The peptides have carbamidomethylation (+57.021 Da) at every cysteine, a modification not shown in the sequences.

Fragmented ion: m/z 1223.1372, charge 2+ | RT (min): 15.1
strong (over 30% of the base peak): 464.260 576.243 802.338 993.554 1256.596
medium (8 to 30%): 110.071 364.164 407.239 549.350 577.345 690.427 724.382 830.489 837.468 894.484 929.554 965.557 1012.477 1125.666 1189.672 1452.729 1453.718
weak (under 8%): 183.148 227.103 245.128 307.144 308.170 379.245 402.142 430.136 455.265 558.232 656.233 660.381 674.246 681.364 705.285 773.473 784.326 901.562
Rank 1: AVVHGILM[+15.9949]GVPVPFPIPEPDGCK
Estimated confidence: 99%
Intensity explained: 89%
Measured neutral mass: 2444.260 Da
Fragment matches:
  110.071 Imm-H
  227.103 PE internal
  245.128 PF internal
  307.144 y2
  308.170 HGI internal
  364.164 y3
  379.245 a4
  407.239 b4
  430.136 PDGC internal
  455.265 PFPI internal
  464.260 b5
  549.350 a6
  558.232 y5-H2O
  576.243 y5
  577.345 b6
  656.233 PEPDGC internal
  681.364 PFPIPE internal
  690.427 b7
  705.285 y6
  784.326 y7-H2O
  802.338 y7
  830.489 b9-CH4SO
  837.468 b8
  894.484 b9
  929.554 b10-CH4SO
  965.557 a10
  993.554 b10
  1012.477 y9
  1189.672 b12
  1256.596 y11

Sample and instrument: Experimental condition: material: cells. Protease for the digest: trypsin. For these measurements the instrument was Orbitrap Fusion Lumos.